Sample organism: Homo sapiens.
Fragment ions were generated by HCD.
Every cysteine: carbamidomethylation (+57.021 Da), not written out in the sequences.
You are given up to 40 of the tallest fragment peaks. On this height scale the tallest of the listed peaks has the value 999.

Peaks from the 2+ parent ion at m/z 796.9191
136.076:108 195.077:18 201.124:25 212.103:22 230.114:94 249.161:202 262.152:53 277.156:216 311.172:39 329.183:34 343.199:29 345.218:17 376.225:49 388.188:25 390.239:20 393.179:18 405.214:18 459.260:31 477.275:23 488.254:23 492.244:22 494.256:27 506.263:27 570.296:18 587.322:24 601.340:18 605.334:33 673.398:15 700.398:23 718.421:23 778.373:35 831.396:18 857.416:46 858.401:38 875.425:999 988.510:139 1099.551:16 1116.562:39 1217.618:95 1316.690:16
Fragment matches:
262.152: y2 +SR
492.244: y4 +TE
778.373: y7 +GTQ
875.425: y8 +P
988.510: y9 +I
1116.562: y10 +Q
1217.618: y11 +T
1316.690: y12 +V
277.156: b2 +YL
376.225: b3 +V
477.275: b4 +T
605.334: b5 +Q
718.421: b6 +I
857.416: y8-H2O
858.401: y8-NH3
1099.551: y10-NH3
459.260: b4-H2O
587.322: b5-H2O
700.398: b6-H2O
249.161: a2
201.124: int. VT
212.103: int. TQ-H2O
230.114: int. TQ
311.172: int. VTQ-H2O
329.183: int. VTQ
343.199: int. TQI
136.076: imm Y
Sequences that fit: {"YLVTQIPGTQTESR": "high"}
PTMs: none; Calculated mass: 1591.8206 Da; Error: +1.9 ppm; Protein's organism: Homo sapiens; Precursor neutral mass: 1591.824 Da; Residues the ladder does not order: Y1-L2, G8-Q10, T11-E12, S13-R14